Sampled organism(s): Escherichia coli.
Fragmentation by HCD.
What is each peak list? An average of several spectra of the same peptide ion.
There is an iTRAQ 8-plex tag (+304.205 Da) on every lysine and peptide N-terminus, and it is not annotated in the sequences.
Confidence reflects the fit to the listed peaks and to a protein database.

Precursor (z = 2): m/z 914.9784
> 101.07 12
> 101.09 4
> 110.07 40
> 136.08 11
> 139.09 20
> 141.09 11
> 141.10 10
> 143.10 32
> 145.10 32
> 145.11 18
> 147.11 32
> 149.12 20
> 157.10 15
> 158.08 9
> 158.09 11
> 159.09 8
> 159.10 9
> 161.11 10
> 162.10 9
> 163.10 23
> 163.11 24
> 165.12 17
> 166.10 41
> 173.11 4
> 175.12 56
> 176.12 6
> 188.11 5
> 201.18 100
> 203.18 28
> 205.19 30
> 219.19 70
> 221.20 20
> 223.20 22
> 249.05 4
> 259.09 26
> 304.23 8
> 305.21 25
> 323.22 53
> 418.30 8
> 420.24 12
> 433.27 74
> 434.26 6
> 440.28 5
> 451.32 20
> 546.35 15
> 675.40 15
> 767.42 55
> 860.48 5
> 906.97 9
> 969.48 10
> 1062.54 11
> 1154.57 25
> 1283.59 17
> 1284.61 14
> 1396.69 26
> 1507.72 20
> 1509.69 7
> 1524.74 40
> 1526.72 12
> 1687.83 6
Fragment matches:
- 175.12: y1
- 767.42: y7
- 969.48: y9
- 1154.57: y11
- 1283.59: y12
- 1396.69: y13
- 433.27: b1
- 546.35: b2
- 675.40: b3
- 860.48: b5
- 1062.54: b7
- 158.09: y1-NH3
- 101.07: Imm-Q
- 305.21: cleaved tag
- 1284.61: y12 isotope
Best hit: QLEGQSDLGFAGFR
Assignment confidence: 0.99
Competing matches: nothing close
Modified residues: only the fixed ones; Chemical formula: C74[13C]7H125N22[15N]O25; Protein's organism: Escherichia coli